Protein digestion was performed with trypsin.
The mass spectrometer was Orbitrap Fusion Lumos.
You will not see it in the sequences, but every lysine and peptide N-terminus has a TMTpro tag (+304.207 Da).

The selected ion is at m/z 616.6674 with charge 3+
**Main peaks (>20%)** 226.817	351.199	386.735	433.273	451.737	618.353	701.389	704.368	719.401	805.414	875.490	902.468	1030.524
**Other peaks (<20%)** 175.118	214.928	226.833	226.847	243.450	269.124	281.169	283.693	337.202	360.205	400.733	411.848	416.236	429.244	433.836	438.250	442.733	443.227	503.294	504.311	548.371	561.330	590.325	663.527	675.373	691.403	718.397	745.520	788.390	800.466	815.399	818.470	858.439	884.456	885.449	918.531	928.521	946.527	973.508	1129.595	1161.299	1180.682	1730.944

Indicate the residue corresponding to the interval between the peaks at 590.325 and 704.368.
Spacing 114.043 -> asparagine (N), residue mass 114.043.

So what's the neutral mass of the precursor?
1846.980 Da, found by subtracting 1.00728 from the m/z and multiplying the difference by 3.

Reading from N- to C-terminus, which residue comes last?
Arginine, symbol R.

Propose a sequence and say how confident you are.
QAGGTVGAPTNSTINR (confident)

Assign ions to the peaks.
175.118 = y1 | 433.273 = b1 | 442.733 = y8-H2O 2+ | 443.227 = y8-NH3 2+ | 451.737 = y8 2+ | 503.294 = y4 | 504.311 = b2 | 561.330 = b3 | 590.325 = y5 | 618.353 = b4 | 691.403 = a5 | 701.389 = b5-H2O | 704.368 = y6 | 719.401 = b5 | 788.390 = y7-NH3 | 805.414 = y7 | 818.470 = b6 | 875.490 = b7 | 884.456 = y8-H2O | 885.449 = y8-NH3 | 902.468 = y8 | 918.531 = a8 | 928.521 = b8-H2O | 946.527 = b8 | 973.508 = y9 | 1030.524 = y10 | 1129.595 = y11

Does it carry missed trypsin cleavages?
No, none.

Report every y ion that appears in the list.
y1, y4, y5, y6, y7, y8, y9, y10 and y11.

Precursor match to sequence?
Theoretical m/z 616.6680; mass error -1.0 ppm.